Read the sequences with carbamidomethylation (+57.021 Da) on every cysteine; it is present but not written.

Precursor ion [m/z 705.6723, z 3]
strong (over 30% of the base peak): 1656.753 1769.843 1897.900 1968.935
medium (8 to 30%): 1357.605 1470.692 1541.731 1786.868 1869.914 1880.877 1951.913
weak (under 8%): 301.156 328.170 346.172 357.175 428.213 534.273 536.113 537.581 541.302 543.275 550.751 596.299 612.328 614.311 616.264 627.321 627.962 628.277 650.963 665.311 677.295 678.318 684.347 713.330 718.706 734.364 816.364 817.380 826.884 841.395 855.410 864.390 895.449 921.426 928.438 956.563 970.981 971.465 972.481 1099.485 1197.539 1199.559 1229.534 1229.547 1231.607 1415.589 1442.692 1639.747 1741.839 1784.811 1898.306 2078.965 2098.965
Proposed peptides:
- KLEGDASDFHEQIADLQAQ: 0.99
Molecular formula: C90H139N25O34
Theoretical neutral mass: 2113.9916 Da
Matched intensity: 83%
Backbone bonds with an ion: 12 of 18
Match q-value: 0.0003
Protein match: Myosin-11 (MYH11, P35749)
Protein positions: 1059-1077
Measured neutral mass: 2113.995 Da
Residues whose order the peaks leave open: K1-D5, S7-D8, F9-H10
Fragment annotation: 346.172 y3, 357.175 internal-DLQ, 428.213 internal-QIAD, 543.275 b5, 550.751 b10++, 596.299 b6-H2O, 614.311 b6, 627.321 y6-H2O, 816.364 b8, 864.390 y16-NH3++, 1229.547 b11, 1357.605 b12, 1442.692 a13, 1470.692 b13, 1541.731 b14, 1639.747 b15-NH3, 1656.753 b15, 1741.839 a16, 1769.843 b16, 1869.914 a17, 1880.877 b17-NH3, 1897.900 b17, 1951.913 b18-NH3, 1968.935 b18

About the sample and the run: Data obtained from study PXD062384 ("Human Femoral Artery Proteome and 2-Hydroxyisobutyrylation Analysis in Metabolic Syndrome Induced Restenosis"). The material is from Homo sapiens. Digestion protease: trypsin. Instrument = timsTOF Pro. Peaks come from MaxQuant's processed lists, in which most multiply charged fragments are given as 1+.